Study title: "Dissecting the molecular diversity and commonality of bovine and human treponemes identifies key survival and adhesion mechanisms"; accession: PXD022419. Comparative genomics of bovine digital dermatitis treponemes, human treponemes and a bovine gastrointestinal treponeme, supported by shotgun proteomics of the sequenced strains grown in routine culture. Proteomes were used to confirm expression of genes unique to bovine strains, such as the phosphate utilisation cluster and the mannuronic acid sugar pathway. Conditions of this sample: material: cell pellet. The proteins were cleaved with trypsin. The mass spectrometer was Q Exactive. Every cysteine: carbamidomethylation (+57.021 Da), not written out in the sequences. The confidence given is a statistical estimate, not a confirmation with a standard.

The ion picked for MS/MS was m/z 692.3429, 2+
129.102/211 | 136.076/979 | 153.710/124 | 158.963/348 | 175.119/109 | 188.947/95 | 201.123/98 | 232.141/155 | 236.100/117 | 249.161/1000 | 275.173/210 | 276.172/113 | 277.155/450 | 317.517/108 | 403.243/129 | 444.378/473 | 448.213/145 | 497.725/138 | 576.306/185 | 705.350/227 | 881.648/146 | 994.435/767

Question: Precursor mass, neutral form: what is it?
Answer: The value is 1382.671 Da, the product of (m/z − 1.00728) and 2.

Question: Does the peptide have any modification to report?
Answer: None.

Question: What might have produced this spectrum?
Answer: LYISSDEKSEGR
Confidence in the match: 99%

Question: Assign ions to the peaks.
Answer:
ion	m/z
a2	249.16
Imm-Y	136.08
y9	994.44
b2	277.16
y6	705.35
y5	576.31
y2	232.14
y4	448.21
y9^2	497.73
y1	175.12
internal-IS	201.12

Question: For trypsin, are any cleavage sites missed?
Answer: 1 found, after K8.

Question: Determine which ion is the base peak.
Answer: Peak at m/z 249.161, assigned a2: the first 2 residues (LY), charge 1+, minus CO.

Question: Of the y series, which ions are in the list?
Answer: y1, y2, y4, y5, y6 and y9.

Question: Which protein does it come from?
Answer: Tetratricopeptide repeat protein (Modular protein) (TPHV1_40136, A0A0B7GVW0, Treponema phagedenis), residues 963 to 974; number of other genes with the same peptide: 1.